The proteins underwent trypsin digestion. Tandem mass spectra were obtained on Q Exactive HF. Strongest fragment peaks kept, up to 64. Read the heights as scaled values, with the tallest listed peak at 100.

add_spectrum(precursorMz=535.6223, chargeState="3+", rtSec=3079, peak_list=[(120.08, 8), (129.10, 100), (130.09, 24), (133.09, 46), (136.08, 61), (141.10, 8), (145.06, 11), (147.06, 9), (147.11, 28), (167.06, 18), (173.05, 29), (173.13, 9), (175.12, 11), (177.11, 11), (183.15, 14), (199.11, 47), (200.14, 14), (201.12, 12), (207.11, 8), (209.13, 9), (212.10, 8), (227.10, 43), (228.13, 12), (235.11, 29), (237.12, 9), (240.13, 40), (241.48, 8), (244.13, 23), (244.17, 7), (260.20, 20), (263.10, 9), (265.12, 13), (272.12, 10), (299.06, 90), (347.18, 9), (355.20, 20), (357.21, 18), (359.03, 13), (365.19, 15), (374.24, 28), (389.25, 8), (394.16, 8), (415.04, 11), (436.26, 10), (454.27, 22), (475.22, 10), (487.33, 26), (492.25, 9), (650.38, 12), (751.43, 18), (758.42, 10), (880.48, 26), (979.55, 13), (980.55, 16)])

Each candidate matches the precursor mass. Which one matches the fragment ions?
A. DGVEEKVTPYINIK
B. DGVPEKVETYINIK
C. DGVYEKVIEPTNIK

Candidate B.

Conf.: very high, 99%
Assigned peaks: y1-H2O = 129.10, y1-NH3 = 130.09, immonium Y = 136.08, a2 = 145.06, y1 = 147.11, b2 = 173.05, a3 = 244.13, y4++ = 244.17, y2 = 260.20, b3 = 272.12, int(PEK) = 355.20, y3-NH3 = 357.21, y3 = 374.24, int(ETY) = 394.16, int(VPEK) = 454.27, y4 = 487.33, int(TYIN) = 492.25, y5 = 650.38, y6 = 751.43, y7 = 880.48, y8 = 979.55, y8 13C = 980.55